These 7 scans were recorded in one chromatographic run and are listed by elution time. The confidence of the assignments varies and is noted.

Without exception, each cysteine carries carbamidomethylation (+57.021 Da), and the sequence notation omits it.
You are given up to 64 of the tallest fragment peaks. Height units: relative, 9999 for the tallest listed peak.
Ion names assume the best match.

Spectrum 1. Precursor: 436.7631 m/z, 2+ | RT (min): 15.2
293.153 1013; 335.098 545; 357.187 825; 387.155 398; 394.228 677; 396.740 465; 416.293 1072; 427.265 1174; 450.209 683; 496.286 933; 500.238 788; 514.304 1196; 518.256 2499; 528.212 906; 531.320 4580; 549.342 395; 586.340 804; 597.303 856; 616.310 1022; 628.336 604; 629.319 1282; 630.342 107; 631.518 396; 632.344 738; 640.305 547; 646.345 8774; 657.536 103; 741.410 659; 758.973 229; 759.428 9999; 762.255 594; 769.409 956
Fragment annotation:
416.29 → y3
531.32 → y4
646.35 → y5
759.43 → y6
514.30 → y4-NH3
628.34 → y5-H2O
629.32 → y5-NH3
Best candidate: IIDDRLK [favoured]
Neutral mass: 871.512 Da

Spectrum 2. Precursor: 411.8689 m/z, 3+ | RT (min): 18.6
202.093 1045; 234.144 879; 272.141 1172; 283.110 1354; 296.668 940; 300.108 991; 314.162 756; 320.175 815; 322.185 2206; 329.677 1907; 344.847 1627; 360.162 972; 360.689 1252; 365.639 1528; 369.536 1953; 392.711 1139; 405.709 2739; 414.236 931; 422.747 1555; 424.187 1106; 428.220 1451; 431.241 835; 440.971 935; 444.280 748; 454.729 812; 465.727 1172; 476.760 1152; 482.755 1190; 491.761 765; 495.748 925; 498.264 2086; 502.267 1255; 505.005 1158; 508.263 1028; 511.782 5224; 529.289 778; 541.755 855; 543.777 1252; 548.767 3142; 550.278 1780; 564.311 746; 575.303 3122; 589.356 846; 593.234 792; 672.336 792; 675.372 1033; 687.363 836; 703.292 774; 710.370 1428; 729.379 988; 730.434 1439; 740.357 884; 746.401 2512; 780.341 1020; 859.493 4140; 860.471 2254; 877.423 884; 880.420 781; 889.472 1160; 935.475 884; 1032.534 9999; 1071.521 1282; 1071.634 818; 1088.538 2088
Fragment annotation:
322.19 → y2
296.67 → y4++
405.71 → y6++
543.78 → y8++
424.19 → b3
575.30 → y4-NH3
746.40 → y6-CH4SO
283.11 → a2
Best candidate: M(+15.99)YIAM(+15.99)NRFR [outside chance]
Neutral mass: 1232.585 Da

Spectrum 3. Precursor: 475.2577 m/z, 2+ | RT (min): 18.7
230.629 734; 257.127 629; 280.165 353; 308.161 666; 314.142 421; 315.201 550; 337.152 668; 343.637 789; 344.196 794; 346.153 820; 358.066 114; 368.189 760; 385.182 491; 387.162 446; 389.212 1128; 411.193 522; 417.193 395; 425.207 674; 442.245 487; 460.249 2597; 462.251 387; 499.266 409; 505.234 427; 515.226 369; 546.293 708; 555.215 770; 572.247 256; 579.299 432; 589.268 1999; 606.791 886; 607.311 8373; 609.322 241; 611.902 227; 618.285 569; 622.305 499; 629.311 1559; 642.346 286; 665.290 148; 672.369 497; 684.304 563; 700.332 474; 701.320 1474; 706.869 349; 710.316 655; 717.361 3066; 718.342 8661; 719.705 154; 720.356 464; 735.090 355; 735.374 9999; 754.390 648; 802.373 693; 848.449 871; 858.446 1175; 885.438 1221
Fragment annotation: no ion series assigned
Best candidate: no confident match
Neutral mass: 948.501 Da

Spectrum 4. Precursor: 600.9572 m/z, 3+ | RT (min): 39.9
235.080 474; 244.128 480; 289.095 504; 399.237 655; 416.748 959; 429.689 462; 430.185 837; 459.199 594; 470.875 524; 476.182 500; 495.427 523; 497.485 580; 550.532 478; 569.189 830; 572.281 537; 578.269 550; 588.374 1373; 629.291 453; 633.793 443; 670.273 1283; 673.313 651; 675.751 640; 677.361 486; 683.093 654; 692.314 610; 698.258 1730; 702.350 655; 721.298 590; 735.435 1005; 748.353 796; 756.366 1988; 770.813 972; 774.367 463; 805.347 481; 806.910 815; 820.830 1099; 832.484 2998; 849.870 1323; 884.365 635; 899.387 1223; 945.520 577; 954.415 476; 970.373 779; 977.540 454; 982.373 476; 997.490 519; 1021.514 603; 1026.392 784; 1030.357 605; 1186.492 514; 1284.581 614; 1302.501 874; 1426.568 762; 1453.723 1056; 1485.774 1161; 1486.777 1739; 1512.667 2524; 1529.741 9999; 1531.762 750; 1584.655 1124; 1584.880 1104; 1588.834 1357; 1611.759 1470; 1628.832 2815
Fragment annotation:
588.37 → y6
735.44 → y7
832.48 → y8
416.75 → y8++
1529.74 → y14
1628.83 → y15
756.37 → y14-H2O++
1611.76 → y15-NH3
476.18 → b9-H2O++
670.27 → b13-H2O++
244.13 → a3
Best candidate: DGVCQSHGQPFGSVVVK [favoured]
Neutral mass: 1799.850 Da

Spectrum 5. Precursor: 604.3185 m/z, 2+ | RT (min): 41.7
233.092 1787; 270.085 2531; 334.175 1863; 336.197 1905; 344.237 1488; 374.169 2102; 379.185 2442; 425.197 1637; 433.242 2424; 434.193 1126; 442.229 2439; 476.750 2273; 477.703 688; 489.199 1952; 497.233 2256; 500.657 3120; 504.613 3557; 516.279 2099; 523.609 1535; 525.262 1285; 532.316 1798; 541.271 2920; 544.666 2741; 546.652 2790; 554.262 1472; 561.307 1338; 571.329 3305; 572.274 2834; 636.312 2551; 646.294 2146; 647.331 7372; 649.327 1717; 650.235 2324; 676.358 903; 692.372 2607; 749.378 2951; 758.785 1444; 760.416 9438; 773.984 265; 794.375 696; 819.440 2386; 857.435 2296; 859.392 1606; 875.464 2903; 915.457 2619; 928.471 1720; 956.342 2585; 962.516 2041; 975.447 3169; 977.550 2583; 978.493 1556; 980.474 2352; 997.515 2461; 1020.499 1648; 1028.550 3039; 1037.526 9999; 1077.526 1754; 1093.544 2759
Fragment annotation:
433.24 → y4
532.32 → y5
647.33 → y6
760.42 → y7
1037.53 → y9
334.18 → b3
561.31 → b5
857.44 → y8-NH3
1020.50 → y9-NH3
442.23 → int(NLDV)
Best candidate: GIYNLDVQSAK [probable]
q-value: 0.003
Neutral mass: 1206.622 Da
Residues the ladder does not order: G1-I2, Q8-K11

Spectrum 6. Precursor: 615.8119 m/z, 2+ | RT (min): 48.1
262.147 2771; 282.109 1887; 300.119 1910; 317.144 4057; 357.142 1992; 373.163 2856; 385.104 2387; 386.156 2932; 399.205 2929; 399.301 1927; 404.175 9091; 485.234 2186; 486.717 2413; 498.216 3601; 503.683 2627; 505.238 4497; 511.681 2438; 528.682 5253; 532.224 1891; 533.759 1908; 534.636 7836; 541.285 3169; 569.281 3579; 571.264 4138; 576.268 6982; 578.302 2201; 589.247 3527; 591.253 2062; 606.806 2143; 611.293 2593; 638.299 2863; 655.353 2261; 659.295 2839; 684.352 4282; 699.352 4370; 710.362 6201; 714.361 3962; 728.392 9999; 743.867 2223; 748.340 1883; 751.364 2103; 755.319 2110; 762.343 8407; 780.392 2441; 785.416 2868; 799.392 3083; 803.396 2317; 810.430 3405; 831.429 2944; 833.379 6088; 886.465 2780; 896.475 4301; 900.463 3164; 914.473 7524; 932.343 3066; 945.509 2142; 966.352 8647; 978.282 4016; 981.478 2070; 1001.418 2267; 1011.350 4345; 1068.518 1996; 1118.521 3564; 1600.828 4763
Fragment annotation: no ion series assigned
Best candidate: no peptide assigned
Neutral mass: 1229.609 Da

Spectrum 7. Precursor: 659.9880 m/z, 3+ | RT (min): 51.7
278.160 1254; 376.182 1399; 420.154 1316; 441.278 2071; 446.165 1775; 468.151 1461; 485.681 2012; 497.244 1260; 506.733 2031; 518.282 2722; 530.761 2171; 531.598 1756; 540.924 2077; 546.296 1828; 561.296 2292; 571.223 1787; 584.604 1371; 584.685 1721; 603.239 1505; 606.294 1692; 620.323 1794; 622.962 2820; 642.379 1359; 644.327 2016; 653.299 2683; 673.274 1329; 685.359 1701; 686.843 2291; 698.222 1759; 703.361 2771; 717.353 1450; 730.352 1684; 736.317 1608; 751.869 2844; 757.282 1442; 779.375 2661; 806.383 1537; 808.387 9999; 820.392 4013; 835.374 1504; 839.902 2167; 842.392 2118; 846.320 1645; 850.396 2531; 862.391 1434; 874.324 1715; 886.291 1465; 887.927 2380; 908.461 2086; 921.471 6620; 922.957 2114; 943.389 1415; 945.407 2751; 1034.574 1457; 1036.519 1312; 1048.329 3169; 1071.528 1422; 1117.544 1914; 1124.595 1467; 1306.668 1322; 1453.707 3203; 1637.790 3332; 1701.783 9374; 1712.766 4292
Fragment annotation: no ion series assigned
Best candidate: not identified
Neutral mass: 1976.942 Da

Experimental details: Digested with trypsin. Acquired on timsTOF Pro.